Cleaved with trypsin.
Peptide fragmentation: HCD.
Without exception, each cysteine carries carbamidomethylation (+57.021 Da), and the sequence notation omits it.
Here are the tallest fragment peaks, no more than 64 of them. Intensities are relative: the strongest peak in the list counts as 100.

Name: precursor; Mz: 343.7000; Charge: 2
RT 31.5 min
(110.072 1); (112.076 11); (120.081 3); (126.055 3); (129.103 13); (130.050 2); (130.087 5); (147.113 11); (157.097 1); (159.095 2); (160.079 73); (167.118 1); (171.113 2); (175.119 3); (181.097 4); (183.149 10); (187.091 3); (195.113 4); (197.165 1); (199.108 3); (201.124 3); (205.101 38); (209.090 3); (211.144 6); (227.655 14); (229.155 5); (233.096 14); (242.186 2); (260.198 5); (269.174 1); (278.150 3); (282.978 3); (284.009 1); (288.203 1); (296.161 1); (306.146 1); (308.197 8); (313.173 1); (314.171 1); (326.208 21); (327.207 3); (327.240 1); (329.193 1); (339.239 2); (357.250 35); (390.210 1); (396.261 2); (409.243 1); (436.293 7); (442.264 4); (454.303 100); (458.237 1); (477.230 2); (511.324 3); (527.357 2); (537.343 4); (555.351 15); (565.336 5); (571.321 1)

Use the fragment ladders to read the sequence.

The precursor's neutral mass is 685.385 Da, given m/z 343.7000 and charge 2+.

y ions read from the C-terminal end; the starting point is water plus a proton (19.018):
y1 147.113: +128.095 = K
y2 260.198: +113.085 = L/I
y3 357.250: +97.052 = P
y4 454.303: +97.053 = P
y5 555.351: +101.048 = T
Interval from the last y ion to the full peptide (MH+): 131.04 = M

matched_peptide = MTPPIK; calculated_mass = 685.383 Da. The mass differences alone cannot distinguish L from I.

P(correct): 99%
Ions assigned: y1-H2O at 129.103, y1-NH3 at 130.087, y1 at 147.113, internal PP-CO at 167.118, internal TP-CO at 171.113, internal TP-H2O at 181.097, internal PI-CO at 183.149, internal PP at 195.113, internal TP at 199.108, a2 at 205.101, internal PI at 211.144, y4 2+ at 227.655, b2 at 233.096, y2-H2O at 242.186, y2 at 260.198, y5-H2O 2+ at 269.174, internal TPP-H2O at 278.150, internal TPP at 296.161, internal PPI at 308.197, y3-H2O at 339.239, y3 at 357.250, internal TPPI at 409.243, y4-H2O at 436.293, y4 at 454.303, y5-H2O at 537.343, y5 at 555.351